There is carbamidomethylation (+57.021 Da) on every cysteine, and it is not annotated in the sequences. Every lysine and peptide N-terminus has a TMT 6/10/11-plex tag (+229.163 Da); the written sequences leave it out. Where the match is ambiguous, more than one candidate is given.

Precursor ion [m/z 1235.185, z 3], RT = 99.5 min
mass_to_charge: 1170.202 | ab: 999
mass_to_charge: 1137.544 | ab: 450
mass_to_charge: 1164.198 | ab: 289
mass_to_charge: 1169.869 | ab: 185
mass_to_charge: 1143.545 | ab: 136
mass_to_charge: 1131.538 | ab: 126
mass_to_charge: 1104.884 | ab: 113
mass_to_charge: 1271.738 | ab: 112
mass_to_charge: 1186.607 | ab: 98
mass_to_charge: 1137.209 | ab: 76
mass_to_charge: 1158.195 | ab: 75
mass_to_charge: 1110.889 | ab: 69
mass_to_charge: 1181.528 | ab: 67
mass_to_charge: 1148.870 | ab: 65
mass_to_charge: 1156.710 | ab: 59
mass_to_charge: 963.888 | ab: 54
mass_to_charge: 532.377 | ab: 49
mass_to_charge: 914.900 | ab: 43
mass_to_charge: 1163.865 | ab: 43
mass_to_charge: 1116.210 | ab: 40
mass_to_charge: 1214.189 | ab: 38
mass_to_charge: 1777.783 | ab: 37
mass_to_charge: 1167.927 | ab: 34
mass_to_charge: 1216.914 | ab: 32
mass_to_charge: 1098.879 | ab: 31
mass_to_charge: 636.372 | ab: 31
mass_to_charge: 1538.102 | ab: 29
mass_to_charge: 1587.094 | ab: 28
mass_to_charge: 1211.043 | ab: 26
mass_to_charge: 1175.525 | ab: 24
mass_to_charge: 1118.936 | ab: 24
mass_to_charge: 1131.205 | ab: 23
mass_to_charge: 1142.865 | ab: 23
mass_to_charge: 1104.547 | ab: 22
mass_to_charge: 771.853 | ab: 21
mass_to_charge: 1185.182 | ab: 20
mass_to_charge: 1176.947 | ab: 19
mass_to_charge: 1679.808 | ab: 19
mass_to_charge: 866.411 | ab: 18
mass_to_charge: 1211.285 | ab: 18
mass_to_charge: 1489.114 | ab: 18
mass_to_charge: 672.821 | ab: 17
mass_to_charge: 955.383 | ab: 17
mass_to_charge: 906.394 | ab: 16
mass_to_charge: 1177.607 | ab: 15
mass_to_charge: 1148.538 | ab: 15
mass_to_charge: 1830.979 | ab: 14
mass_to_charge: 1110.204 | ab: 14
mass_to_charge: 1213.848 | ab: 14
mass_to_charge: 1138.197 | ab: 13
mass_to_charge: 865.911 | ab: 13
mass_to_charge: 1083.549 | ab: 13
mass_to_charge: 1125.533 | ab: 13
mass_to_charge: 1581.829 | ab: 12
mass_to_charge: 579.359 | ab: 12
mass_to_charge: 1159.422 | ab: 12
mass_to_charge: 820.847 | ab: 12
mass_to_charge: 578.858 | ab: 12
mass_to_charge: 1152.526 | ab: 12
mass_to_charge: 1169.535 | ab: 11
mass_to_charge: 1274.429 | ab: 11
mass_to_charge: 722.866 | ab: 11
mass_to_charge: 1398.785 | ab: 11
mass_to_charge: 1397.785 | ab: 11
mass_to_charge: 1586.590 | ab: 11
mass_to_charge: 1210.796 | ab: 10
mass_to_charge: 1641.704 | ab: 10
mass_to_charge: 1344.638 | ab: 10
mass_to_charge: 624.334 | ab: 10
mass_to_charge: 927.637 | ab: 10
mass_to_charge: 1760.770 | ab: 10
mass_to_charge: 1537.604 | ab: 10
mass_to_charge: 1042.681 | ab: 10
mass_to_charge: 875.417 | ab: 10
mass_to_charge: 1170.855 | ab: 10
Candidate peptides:
  KNILNDDGS[+79.9663]S[+79.9663]DGNDT[+79.9663]DVHS[+79.9663]M[+15.9949]FDRK	90%
Mods: phosphorylation on S9, phosphorylation on S10, phosphorylation on T15, phosphorylation on S19 and oxidation on M20 | Matched intensity: 18% | Bonds covered: 7 of 23 | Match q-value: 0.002 | From protein: cAMP-dependent protein kinase regulatory subunit (PF3D7_1223100, Q7KQK0) | Location: 105-128 | Neutral mass: 3702.533 Da | Residues whose order the peaks leave open: K1-L4, N5-D6, G8-D11, G12-D14, T15-D16, V17-D22, R23-K24
Explained peaks: 1271.738 b7 | 1156.710 b6 | 963.888 y13++ | 532.377 y2 | 914.900 y13-H3PO4++ | 1214.189 precursor-CH4SO+++ isotope | 1777.783 b11 | 1167.927 y17-H3PO4++ | 1216.914 y17++ | 636.372 b7++ | 1538.102 b22-H3PO4++ isotope | 1587.094 b22++ isotope | 771.853 y10-H3PO4++ | 1679.808 b11-H3PO4 | 672.821 y8++ | 955.383 y13-NH3++ | 1213.848 precursor-CH4SO+++ | 579.359 b6++ isotope | 820.847 y10++ | 578.858 b6++ | 1274.429 y18++ | 1398.785 b9-H3PO4 isotope | 1397.785 b9-H3PO4 | 1586.590 b22++ | 1344.638 y8 | 927.637 b4 | 1760.770 b11-NH3 | 1537.604 b22-H3PO4++

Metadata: The sample is from Plasmodium falciparum 3D7. Recorded for this sample: strain: 3D7 DiCre PP7-HA:loxP; material: schizonts (saponin-lysed parasite pellet); medium: RPMI 1640 with Albumax II in human erythrocytes; extract: SMOAC phosphopeptide enrichment, basic reversed-phase fractionation; tmt channels: vehicle (DMSO) vs rapamycin-induced PP7 disruption, 5 each; fraction: fraction 4. Proteolysis: trypsin. Tandem mass spectra were obtained on Orbitrap Eclipse by means of CID fragmentation.